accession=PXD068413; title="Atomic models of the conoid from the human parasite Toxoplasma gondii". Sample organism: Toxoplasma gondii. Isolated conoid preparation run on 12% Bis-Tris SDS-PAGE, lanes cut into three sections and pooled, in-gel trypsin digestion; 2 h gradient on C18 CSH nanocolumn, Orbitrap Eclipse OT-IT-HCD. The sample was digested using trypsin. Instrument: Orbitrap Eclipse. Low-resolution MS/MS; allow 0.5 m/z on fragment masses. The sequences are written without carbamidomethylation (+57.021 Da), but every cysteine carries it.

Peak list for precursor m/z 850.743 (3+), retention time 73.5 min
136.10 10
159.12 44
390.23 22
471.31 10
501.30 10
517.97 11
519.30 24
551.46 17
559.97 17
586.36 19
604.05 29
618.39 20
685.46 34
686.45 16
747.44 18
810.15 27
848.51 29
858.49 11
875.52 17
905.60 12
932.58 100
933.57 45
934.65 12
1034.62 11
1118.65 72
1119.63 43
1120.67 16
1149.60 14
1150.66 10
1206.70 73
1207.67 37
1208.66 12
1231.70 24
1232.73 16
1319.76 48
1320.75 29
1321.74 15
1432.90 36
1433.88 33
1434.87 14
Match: RSQVDVYGEDGLLWGQEVENEK
P(correct): 0.99
Alternatives: none close
Modifications: none | Calculated monoisotopic mass: 2549.2034 Da | Matched intensity: 88% | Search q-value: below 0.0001 | Protein match: Uncharacterized protein (TGME49_227000, S8F125) | Location: 572-593 | Organism: Toxoplasma gondii | Observed mass: 2549.207 Da | Order taken from the database: R1-V4, N20-K22
Labelled peaks:
y3 390.23
y4 519.30
y5 618.39
y6 747.44
y7 875.52
y8 932.58
y9 1118.65
y9^2 559.97
y10 1231.70
b4 471.31
b5 586.36
b6 685.46
b7 848.51
b8 905.60
b9 1034.62
b9^2 517.97
b10 1149.60
b11 1206.70
b11^2 604.05
b12 1319.76
b13 1432.90
b14^2 810.15
y4-H2O 501.30
y7-NH3 858.49
Y immonium 136.10
W immonium 159.12
b6 13C 686.45
y9 13C 1119.63
b10 13C 1150.66
b11 13C 1207.67
y10 13C 1232.73
b12 13C 1320.75
b13 13C 1433.88